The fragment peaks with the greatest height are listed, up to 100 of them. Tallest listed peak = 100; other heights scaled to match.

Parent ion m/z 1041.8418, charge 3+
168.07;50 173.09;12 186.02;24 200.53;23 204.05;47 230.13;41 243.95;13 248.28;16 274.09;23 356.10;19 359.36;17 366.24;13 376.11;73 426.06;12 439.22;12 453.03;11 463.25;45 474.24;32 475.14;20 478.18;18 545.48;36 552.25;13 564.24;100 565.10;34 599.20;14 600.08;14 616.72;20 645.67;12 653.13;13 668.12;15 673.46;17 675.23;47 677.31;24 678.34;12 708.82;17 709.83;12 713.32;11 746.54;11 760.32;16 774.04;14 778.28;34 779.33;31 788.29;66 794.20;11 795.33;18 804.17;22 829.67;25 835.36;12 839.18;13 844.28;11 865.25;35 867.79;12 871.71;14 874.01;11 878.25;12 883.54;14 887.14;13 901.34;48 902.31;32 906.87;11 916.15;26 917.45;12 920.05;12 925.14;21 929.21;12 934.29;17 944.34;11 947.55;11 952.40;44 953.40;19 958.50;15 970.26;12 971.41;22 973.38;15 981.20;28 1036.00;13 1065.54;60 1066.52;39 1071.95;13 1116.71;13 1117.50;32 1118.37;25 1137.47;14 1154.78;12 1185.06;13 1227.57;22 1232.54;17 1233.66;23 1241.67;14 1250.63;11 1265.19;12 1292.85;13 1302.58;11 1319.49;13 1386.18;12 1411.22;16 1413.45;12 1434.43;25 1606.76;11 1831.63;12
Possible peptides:
* [TMT6plex]-EDSNILSFDS[Phospho]DGNQNILSSTLTSK[TMT6plex] | 0.75
* [TMT6plex]-EDSNILS[Phospho]FDSDGNQNILSSTLTSK[TMT6plex] | 0.25
Protein match: Bridge-like lipid transfer protein family member 3B (BLTP3B, A0JNW5) | Residues: 1015-1038
Peak labels, taking the likeliest candidate: y1 = 376.11; y2 = 463.25; b2 = 474.24; y3 = 564.24; y3 13C = 565.10; b4 = 675.23; y4 = 677.31; y4 13C = 678.34; b12-H3PO4++ = 746.54; y5-H2O or a5 = 760.32; y5 = 778.28; b5 = 788.29; b12++ = 795.33; y6 = 865.25; b14-H3PO4++ = 867.79; b6 = 901.34; b6 13C = 902.31; y7 = 952.40; y7 13C = 953.40; b7-NH3 = 971.41; b15++ = 973.38; precursor-H2O+++ = 1036.00; y8 = 1065.54; y8 13C = 1066.52; b8-H2O = 1117.50; b8-H2O 13C = 1118.37; b9-H2O = 1232.54; b9 = 1250.63; b10-H3PO4 = 1319.49; b14 = 1831.63

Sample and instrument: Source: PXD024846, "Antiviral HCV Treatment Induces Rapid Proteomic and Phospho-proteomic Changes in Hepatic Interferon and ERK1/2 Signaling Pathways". The sample comes from Homo sapiens. Conditions of this sample: material: liver biopsy; clinical group: chronic hepatitis C virus infection; treatment: before and after direct-acting antiviral therapy mixed in TMT plex. The instrument was Orbitrap Fusion. MS2 resolution: low (0.5 m/z tolerance).